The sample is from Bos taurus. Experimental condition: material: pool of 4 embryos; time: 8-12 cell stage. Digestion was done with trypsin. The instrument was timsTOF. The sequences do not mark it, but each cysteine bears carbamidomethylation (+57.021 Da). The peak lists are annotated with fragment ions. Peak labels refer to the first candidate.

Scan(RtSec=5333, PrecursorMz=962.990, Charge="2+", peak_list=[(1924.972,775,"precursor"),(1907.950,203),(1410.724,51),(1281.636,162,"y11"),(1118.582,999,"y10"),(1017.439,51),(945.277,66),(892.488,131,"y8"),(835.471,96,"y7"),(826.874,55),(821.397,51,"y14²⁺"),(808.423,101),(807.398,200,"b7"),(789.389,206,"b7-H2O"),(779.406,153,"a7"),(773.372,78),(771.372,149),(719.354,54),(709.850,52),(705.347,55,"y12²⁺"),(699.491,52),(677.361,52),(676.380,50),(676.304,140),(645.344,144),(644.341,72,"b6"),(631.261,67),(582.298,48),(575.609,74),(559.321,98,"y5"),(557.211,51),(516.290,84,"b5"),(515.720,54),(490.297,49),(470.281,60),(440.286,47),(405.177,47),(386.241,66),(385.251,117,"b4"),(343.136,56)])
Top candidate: LGLTMQYPEGYLEALAR
How sure: 99%
Mods: none; Molecular formula: C87H137N21O26S; Calculated mass: 1923.9764 Da; Bonds covered: 8 of 16; Neutral mass: 1923.965 Da; Order taken from the database: L1-L3, P8-E9, Y11-L12, E13-R17